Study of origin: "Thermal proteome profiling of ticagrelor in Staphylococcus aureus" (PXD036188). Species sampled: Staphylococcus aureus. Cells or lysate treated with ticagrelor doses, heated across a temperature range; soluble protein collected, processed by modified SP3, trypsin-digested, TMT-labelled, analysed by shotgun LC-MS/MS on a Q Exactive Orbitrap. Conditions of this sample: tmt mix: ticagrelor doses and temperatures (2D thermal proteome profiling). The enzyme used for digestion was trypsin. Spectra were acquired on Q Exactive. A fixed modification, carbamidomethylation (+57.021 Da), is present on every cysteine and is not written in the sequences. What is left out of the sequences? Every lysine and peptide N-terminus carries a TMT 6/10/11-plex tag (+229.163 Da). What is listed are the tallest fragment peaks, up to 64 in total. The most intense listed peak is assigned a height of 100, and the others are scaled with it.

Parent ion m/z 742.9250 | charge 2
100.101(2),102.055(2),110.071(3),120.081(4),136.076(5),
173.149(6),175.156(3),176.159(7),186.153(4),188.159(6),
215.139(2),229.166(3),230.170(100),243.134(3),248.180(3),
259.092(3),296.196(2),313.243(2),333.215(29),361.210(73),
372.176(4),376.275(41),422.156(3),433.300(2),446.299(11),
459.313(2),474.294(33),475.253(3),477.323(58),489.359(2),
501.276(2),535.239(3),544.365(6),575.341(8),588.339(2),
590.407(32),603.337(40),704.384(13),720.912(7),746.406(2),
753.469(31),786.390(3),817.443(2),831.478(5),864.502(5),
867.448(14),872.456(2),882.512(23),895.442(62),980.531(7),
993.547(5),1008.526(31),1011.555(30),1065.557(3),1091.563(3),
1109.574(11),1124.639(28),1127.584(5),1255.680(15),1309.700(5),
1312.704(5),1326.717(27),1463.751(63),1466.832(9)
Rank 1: MIEEYITK
Match confidence: 99%
Lower-ranked matches: none found
Modified residues: only the fixed ones
Theoretical neutral mass: 1483.8362 Da
Precursor mass error: -0.5 ppm
Explained intensity: 76%
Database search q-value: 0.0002
From protein: Probable GTP-binding protein EngB (engB, P64070)
Location: 97-104
Residues the ladder does not order: none
Identified fragments: 102.055 is imm E; 136.076 is imm Y; 215.139 is internal IT; 230.170 is cleaved tag; 243.134 is internal IE; 259.092 is internal EE; 333.215 is a1; 361.210 is b1; 372.176 is internal IEE; 376.275 is y1; 422.156 is internal EEY; 446.299 is a2; 459.313 is y2-H2O; 474.294 is b2; 477.323 is y2; 535.239 is internal IEEY; 575.341 is a3; 590.407 is y3; 603.337 is b3; 753.469 is y4; 864.502 is y5-H2O; 867.448 is a5; 882.512 is y5; 895.442 is b5; 980.531 is a6; 993.547 is y6-H2O; 1008.526 is b6; 1011.555 is y6; 1091.563 is b7-H2O; 1109.574 is b7; 1124.639 is y7